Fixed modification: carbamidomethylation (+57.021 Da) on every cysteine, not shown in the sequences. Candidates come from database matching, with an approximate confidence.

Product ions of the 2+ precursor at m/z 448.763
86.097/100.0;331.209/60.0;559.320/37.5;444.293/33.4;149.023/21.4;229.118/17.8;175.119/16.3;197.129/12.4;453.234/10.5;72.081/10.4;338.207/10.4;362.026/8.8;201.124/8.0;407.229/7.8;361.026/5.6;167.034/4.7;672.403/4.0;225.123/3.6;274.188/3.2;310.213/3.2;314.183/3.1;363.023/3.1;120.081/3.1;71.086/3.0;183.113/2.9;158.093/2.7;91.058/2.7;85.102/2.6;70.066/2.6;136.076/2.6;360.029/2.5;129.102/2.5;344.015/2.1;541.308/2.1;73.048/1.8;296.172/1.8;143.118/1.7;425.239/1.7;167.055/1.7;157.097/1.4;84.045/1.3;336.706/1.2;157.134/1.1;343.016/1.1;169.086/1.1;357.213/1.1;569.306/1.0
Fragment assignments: 175.119 y1, 274.188 y2, 331.209 y3, 444.293 y4, 559.320 y5, 672.403 y6, 336.706 y6++, 225.123 b2, 338.207 b3, 453.234 b4, 158.093 y1-NH3, 314.183 y3-NH3, 541.308 y5-H2O, 84.045 a1, 197.129 a2, 310.213 a3, 425.239 a4, 129.102 internal GV-CO, 157.097 internal GV, 201.124 internal LD-CO, 229.118 internal LD, 72.081 immonium V, 86.097 immonium L/I
Peptide: (pyro)-QLLDIGVR
Probability correct: 99%
Modified residues: cyclisation to pyroglutamate on the N-terminus; Chemical formula: C40H69N11O12; Theoretical neutral mass: 895.5127 Da; Backbone bonds with an ion: 6 of 7; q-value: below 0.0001; Protein match: Hydroxypyruvate/pyruvate aldolase (H16_B1180, Q0K203); Position in protein: 83-90; Organism: Cupriavidus necator; Precursor neutral mass: 895.511 Da

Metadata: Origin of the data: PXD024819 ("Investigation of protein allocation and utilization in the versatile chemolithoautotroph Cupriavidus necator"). Species sampled: Cupriavidus necator H16. Conditions of this sample: strain: H16 (DSM 428); genome: GCA_000009285.2; material: whole cells; setting: chemostat steady state; medium: minimal medium, ammonium limitation (fructose carbon source); dilution rate: 0.20 per hour. The protease used was trypsin. Tandem mass spectra were obtained on Q Exactive HF by means of HCD fragmentation.